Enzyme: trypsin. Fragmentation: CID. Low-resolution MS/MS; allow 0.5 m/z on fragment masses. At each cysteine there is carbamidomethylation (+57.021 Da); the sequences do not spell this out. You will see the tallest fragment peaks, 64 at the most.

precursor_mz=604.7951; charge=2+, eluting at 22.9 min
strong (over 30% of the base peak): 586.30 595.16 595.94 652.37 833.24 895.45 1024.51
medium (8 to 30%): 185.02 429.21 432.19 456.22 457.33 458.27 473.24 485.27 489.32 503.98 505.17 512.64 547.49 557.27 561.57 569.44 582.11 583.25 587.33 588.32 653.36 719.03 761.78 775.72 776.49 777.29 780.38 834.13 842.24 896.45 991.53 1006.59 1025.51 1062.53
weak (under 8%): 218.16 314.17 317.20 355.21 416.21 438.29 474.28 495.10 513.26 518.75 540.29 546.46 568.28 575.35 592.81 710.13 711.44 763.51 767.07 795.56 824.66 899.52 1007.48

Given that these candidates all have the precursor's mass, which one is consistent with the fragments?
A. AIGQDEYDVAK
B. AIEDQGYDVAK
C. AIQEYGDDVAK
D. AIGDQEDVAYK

Candidate B, AIEDQGYDVAK.

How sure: firm
Peaks accounted for: [(1024.51, "y(9)"), (895.45, "y(8)"), (652.37, "y(6)"), (595.94, "precursor-H2O++"), (586.30, "a(6)"), (569.44, "y(10)++"), (432.19, "y(4)"), (780.38, "y(7)"), (1025.51, "y(9) isotope"), (557.27, "b(5)"), (991.53, "b(9)"), (429.21, "b(4)"), (185.02, "b(2)"), (777.29, "b(7)"), (1062.53, "b(10)"), (653.36, "y(6) isotope"), (896.45, "y(8) isotope"), (540.29, "b(5)-NH3"), (218.16, "y(2)"), (763.51, "y(7)-NH3"), (314.17, "b(3)"), (317.20, "y(3)")]